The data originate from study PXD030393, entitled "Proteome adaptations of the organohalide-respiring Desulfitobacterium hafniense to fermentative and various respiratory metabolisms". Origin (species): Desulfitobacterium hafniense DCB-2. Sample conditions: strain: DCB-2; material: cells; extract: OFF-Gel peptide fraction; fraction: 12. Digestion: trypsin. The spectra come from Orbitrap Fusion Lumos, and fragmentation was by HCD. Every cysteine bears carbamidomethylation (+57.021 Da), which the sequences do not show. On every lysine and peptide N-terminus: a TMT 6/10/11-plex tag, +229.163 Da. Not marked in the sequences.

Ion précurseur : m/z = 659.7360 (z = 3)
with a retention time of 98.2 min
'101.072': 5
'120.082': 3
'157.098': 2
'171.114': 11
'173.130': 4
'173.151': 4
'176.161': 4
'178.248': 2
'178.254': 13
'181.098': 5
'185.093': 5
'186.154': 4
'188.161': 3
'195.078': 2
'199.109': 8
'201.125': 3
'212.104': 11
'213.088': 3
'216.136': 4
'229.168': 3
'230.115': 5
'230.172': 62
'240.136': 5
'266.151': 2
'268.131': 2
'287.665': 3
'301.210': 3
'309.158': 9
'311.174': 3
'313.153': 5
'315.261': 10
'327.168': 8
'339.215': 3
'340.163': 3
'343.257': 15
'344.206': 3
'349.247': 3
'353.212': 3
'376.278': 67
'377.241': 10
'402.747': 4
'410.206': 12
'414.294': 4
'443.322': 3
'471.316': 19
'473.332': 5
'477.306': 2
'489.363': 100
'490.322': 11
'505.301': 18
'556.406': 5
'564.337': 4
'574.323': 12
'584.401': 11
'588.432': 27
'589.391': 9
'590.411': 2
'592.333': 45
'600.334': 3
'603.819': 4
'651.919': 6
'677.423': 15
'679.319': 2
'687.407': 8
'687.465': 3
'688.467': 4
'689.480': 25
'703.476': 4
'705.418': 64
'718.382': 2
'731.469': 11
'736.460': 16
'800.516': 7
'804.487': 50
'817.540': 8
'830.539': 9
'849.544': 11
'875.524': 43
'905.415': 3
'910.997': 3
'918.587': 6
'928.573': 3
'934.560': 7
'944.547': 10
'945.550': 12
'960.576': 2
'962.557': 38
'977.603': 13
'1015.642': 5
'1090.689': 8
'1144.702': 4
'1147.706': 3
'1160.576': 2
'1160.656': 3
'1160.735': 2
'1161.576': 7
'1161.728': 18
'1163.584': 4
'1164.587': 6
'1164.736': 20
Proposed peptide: FQSIVASPTQTVIK (99%)
Chemical formula: C85[13C]8H155N19[15N]2O25 | Calculated monoisotopic mass: 1976.1712 Da | Mass error: +7.6 ppm | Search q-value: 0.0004 | Organism: Desulfitobacterium hafniense
Assigned peaks: 101.072: imm Q; 120.082: imm F; 157.098: internal SP-CO; 171.114: internal VA; 173.130: internal SI-CO; 181.098: internal PT-H2O; 185.093: internal SP; 199.109: internal PT; 201.125: internal SI; 212.104: internal TQ-H2O; 230.115: internal TQ; 230.172: tag ion; 309.158: internal PTQ-H2O; 327.168: internal PTQ; 349.247: a1; 376.278: y1; 377.241: b1; 477.306: a2; 489.363: y2; 505.301: b2; 564.337: a3; 574.323: b3-H2O; 588.432: y3; 592.333: b3; 677.423: a4; 687.407: b4-H2O; 689.480: y4; 705.418: b4; 800.516: y5-NH3; 804.487: b5; 817.540: y5; 875.524: b6; 918.587: y6; 934.560: a7; 944.547: b7-H2O; 945.550: b7-H2O 13C; 962.557: b7; 1015.642: y7; 1160.656: b9